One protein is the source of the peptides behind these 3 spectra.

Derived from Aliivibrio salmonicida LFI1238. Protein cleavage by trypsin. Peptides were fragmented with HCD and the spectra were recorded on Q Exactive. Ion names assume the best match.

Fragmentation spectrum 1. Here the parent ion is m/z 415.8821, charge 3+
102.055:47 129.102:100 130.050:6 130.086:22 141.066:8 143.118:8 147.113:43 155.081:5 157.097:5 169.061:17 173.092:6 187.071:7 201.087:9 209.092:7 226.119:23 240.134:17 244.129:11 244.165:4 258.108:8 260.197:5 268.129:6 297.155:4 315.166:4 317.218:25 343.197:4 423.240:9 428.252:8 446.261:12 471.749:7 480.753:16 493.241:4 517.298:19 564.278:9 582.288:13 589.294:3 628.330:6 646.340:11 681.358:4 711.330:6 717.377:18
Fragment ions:
102.06	a1
129.10	y1-H2O
130.09	y1-NH3
147.11	y1
157.10	int(GV)
169.06	b2-H2O
173.09	int(AE-CO)
187.07	b2
201.09	int(AE)
244.13	int(DK)
258.11	int(AEG)
260.20	y2
268.13	b3-H2O
315.17	int(DKA)
317.22	y3
343.20	int(VDK)
423.24	y8^2
428.25	y4-H2O
446.26	y4
471.75	y9-H2O^2
480.75	y9^2
517.30	y5
582.29	b6-H2O
628.33	y6-H2O
646.34	y6
711.33	b7-H2O
717.38	y7
Match: EGVDKAEAEGLK (99%)

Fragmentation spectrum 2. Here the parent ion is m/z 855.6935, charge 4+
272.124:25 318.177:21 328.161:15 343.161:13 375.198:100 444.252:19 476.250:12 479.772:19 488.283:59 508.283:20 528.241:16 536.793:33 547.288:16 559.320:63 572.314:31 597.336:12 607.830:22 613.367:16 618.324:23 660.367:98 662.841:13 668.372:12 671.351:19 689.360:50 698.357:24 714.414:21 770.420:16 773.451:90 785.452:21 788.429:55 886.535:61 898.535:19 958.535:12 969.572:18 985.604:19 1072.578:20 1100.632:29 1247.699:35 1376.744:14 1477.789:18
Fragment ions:
272.12	int(AAE)
318.18	y3
343.16	int(AAAE)
375.20	y4
476.25	b5
488.28	y5
547.29	b6
559.32	y6
618.32	b7
660.37	y7
671.35	b8-H2O
689.36	b8
770.42	b9-H2O
773.45	y8
788.43	b9
886.54	y9
958.54	b11
985.60	y10
1072.58	b13
1100.63	y11
1247.70	y12
1376.74	y13
1477.79	y14
Match: FGVTAAAAVVAGGAAAEAAEEQTEFDVILTAIGGNK (99%)

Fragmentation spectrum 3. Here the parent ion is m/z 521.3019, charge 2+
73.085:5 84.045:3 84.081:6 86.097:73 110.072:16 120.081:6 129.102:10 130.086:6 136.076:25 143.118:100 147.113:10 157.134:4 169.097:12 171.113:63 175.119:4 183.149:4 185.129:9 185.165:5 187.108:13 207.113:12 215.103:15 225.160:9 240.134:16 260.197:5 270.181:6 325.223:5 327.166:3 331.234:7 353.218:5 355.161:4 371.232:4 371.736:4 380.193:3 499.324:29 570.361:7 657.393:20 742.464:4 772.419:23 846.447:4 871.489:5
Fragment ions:
84.08	immonium K-NH3
86.10	immonium L/I
129.10	y1-H2O
130.09	y1-NH3
143.12	a2
147.11	y1
157.13	int(AL-CO)
169.10	int(AP)
171.11	b2
185.13	int(AL)
187.11	int(VD-CO)
215.10	int(VD)
240.13	int(APA)
260.20	y2
270.18	b3
327.17	int(SAPA)
331.23	y3
353.22	int(PAAL)
499.32	y5
570.36	y6
657.39	y7
772.42	y8
871.49	y9
Match: GLVDSAPAALK (99%)

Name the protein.
Large ribosomal subunit protein bL12 (rplL, B6ENR4).

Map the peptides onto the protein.
FGVTAAAAVVAGGAAAEAAEEQTEFDVILTAIGGNK (31-66), GLVDSAPAALK (86-96), EGVDKAEAEGLK (97-108).

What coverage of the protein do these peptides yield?
The coverage comes to 59 of 121 residues, or 49%.